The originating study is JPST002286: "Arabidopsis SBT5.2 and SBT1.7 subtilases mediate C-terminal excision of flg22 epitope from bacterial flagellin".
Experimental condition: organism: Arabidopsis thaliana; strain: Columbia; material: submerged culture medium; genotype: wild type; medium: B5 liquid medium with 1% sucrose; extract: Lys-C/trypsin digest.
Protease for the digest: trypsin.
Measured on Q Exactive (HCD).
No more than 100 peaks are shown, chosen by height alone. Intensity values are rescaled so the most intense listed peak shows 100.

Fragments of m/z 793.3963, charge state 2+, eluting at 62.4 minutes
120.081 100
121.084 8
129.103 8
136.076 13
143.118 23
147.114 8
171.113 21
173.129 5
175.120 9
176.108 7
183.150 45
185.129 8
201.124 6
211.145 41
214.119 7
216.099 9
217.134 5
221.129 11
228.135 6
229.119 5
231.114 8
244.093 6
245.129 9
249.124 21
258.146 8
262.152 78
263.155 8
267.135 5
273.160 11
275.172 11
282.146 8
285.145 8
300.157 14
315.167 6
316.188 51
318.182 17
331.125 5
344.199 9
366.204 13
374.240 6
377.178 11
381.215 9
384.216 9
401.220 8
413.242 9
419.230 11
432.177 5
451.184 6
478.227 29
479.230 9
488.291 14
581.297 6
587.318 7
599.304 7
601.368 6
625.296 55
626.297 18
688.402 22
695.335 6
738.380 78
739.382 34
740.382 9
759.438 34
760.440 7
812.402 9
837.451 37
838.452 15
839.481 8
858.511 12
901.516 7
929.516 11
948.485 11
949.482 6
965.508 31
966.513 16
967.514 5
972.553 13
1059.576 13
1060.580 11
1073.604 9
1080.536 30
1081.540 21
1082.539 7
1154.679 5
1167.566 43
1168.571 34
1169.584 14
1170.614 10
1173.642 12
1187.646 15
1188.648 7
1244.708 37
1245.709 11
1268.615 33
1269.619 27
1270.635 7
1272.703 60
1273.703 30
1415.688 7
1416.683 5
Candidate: GLFTSDQVLFTDSR 0.99
Formula: C70H108N18O24
Calculated monoisotopic mass: 1584.7784 Da
Cleavages seen: 12 of 13
Precursor neutral mass: 1584.778 Da
Fragment matches:
m/z 175.120: y1 +R
m/z 262.152: y2 +S
m/z 377.178: y3 +D
m/z 478.227: y4 +T
m/z 625.296: y5 +F
m/z 738.380: y6 +L
m/z 837.451: y7 +V
m/z 965.508: y8 +Q
m/z 1080.536: y9 +D
m/z 1167.566: y10 +S
m/z 1268.615: y11 +T
m/z 1415.688: y12 +F
m/z 171.113: b2 +GL
m/z 318.182: b3 +F
m/z 419.230: b4 +T
m/z 948.485: y8-NH3
m/z 401.220: b4-H2O
m/z 143.118: a2
m/z 216.099: int. DQ-CO
m/z 221.129: int. FT-CO
m/z 228.135: int. QV
m/z 231.114: int. FT-H2O
m/z 244.093: int. DQ
m/z 249.124: int. FT
m/z 331.125: int. SDQ
m/z 432.177: int. TSDQ
m/z 451.184: int. FTSD
m/z 488.291: int. QVLF
m/z 120.081: imm(F)
m/z 121.084: imm(F) isotope
m/z 263.155: y2 isotope
m/z 479.230: y4 isotope
m/z 626.297: y5 isotope
m/z 739.382: y6 isotope
m/z 740.382: y6 2nd isotope
m/z 838.452: y7 isotope
m/z 949.482: y8-NH3 isotope
m/z 966.513: y8 isotope
m/z 967.514: y8 2nd isotope
m/z 1081.540: y9 isotope
m/z 1082.539: y9 2nd isotope
m/z 1168.571: y10 isotope
m/z 1169.584: y10 2nd isotope
m/z 1269.619: y11 isotope
m/z 1416.683: y12 isotope